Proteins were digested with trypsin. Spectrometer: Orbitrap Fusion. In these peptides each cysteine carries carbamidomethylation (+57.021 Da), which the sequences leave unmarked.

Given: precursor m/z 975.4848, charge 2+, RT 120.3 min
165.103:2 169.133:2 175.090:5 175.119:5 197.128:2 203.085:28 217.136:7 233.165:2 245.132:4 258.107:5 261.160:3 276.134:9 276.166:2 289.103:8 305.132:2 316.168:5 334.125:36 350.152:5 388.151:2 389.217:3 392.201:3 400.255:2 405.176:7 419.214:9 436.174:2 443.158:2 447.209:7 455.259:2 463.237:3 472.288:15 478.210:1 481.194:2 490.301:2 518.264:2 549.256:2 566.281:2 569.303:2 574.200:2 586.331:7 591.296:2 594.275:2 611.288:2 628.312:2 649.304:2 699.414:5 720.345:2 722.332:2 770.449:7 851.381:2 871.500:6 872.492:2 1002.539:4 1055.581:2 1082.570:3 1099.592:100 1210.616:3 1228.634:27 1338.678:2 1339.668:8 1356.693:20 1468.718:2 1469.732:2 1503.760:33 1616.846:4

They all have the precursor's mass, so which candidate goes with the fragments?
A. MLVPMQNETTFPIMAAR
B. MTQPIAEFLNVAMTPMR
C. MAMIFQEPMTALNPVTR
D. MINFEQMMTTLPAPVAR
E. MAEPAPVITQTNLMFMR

C. Counting the matched b and y ions gives 2 for A, 1 for B, 19 for C, 2 for D and 2 for E.

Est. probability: 99%
Annotated peaks: 175.12 y1; 276.17 y2; 472.29 y4; 586.33 y5; 699.41 y6; 770.45 y7; 871.50 y8; 1002.54 y9; 1099.59 y10; 1228.63 y11; 1356.69 y12; 1503.76 y13; 1616.85 y14; 203.09 b2; 334.13 b3; 447.21 b4; 594.28 b5; 722.33 b6; 851.38 b7; 455.26 y4-NH3; 569.30 y5-NH3; 1082.57 y10-NH3; 1210.62 y11-H2O; 1338.68 y12-H2O; 1339.67 y12-NH3; 175.09 a2; 419.21 a4; 566.28 a5; 169.13 int. PV-CO; 197.13 int. PV; 217.14 int. MI-CO; 233.17 int. IF-CO; 245.13 int. MI; 258.11 int. QE; 261.16 int. IF; 276.13 int. FQ; 316.17 int. AMI; 389.22 int. IFQ; 392.20 int. MIF; 405.18 int. FQE; 463.24 int. AMIF; 518.26 int. IFQE; 628.31 int. PMTALN